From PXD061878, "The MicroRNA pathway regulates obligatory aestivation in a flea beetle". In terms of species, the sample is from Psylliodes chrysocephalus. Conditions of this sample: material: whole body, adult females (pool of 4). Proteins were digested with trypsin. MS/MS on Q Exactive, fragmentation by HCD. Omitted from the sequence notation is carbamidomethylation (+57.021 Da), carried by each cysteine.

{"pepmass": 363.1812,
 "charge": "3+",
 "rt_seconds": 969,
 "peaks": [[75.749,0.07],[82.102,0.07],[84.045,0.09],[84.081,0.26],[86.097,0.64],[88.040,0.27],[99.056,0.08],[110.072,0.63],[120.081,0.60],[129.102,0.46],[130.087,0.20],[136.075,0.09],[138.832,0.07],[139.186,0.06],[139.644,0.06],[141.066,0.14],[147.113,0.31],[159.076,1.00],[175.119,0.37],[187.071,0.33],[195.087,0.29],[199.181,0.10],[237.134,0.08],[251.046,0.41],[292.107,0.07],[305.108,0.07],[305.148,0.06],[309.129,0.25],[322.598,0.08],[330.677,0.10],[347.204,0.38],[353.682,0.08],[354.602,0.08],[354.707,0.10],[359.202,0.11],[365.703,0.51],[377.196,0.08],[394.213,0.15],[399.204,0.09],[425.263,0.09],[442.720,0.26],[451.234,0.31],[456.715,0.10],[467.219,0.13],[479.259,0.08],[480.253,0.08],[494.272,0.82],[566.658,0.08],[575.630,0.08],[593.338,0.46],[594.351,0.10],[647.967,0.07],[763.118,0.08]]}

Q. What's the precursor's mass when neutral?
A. 1086.522 Da, found by subtracting 1.00728 from the m/z and multiplying the difference by 3.

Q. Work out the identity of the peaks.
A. 88.04 a1, 110.07 imm. H, 120.08 imm. F, 159.08 a2, 175.12 y1, 187.07 b2, 195.09 internal GH, 237.13 internal HV, 309.13 internal NGH, 347.20 y3, 365.70 y6^2, 394.21 y7^2, 442.72 y8-NH3^2, 451.23 y8^2, 494.27 y4, 593.34 y5

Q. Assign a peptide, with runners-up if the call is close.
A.
  DANGHVFATR [0.99]

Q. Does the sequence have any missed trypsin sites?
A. There are none.

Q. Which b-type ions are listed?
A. b2.

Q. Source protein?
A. 40S ribosomal protein S4 (PSYICH_LOCUS8895, A0A9P0CVN0), residues 212 to 221.

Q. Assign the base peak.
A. m/z 159.076, ion a2, the first 2 residues (DA), charge 1+, minus CO.